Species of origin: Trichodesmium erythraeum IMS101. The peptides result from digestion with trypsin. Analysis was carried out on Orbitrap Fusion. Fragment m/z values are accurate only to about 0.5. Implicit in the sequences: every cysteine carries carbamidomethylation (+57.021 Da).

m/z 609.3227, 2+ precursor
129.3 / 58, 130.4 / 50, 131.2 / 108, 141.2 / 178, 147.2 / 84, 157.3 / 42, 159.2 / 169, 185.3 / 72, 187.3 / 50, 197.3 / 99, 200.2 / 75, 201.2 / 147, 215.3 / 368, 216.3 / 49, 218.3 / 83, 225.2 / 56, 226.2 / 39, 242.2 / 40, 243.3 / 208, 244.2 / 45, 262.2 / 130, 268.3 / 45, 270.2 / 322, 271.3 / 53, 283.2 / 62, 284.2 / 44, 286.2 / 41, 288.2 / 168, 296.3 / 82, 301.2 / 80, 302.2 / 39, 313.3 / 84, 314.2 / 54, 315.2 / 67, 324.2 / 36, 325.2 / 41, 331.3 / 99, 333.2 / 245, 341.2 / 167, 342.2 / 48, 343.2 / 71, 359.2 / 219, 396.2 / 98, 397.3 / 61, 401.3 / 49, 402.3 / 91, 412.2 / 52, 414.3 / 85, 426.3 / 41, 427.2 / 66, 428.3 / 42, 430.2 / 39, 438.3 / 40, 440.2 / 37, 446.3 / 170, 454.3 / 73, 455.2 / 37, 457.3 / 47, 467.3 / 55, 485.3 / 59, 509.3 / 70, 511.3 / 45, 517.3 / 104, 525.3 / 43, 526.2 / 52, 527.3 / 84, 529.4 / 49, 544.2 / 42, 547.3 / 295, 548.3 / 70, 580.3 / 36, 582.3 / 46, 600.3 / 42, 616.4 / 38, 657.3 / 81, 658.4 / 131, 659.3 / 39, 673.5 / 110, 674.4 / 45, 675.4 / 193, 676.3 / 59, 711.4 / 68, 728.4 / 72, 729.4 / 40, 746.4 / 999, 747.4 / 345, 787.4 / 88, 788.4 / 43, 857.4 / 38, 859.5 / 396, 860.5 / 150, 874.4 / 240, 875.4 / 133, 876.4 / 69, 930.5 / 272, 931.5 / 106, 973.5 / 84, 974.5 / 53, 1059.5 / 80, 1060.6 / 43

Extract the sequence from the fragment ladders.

A precursor at m/z 609.3227 with charge 2+ means a neutral mass of 1216.631 Da.

y ions: C-terminus first, starting mass water plus a proton (19.018):
y1 147.2: +128.2 = K/Q
y2 262.2: +115.0 = D
y3 333.2: +71.0 = A
y4 446.3: +113.1 = L/I
y5 547.3: +101.0 = T
y6 675.4: +128.1 = K/Q
y7 746.4: +71.0 = A
y8 859.5: +113.1 = L/I
y9 930.5: +71.0 = A
y10 1059.5: +129.0 = E
From the end of the y ladder to the whole peptide (MH+): 158.1 = a gap that may be A + S, or G + T (this step gives no order)

Reading the b ions from the N-terminus, with a proton (1.007) as the start:
b2 159.2: +158.2 = a gap that may be A + S, or G + T (this step gives no order)
b3 288.2: +129.0 = E
b4 359.2: +71.0 = A

So far the sequence reads <gap 158.2>EALA(K/Q)TLAD(K/Q), with masses in place of the unread parts. L is written for L/I.

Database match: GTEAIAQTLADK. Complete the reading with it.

- GT: calculated 158.069, observed 158.2
Total: 1216.630 Da calculated, 1216.631 Da from the precursor.

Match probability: 99%
Fragment annotation: y1 = 147.2; y2 = 262.2; y3 = 333.2; y4 = 446.3; y5 = 547.3; y6 = 675.4; y7 = 746.4; y8 = 859.5; y9 = 930.5; y10 = 1059.5; b2 = 159.2; b3 = 288.2; b4 = 359.2; y3-H2O = 315.2; y5-H2O = 529.4; y6-H2O = 657.3; y6-NH3 = 658.4; y7-H2O = 728.4; b2-H2O = 141.2; b3-H2O = 270.2; b4-H2O = 341.2; b5-H2O = 454.3; b6-H2O = 525.3; a2 = 131.2; y5 M+1 = 548.3; y6-NH3 M+1 = 659.3; y6 M+1 = 676.3; y7 M+1 = 747.4; y8 M+1 = 860.5; y9 M+1 = 931.5; y10 M+1 = 1060.6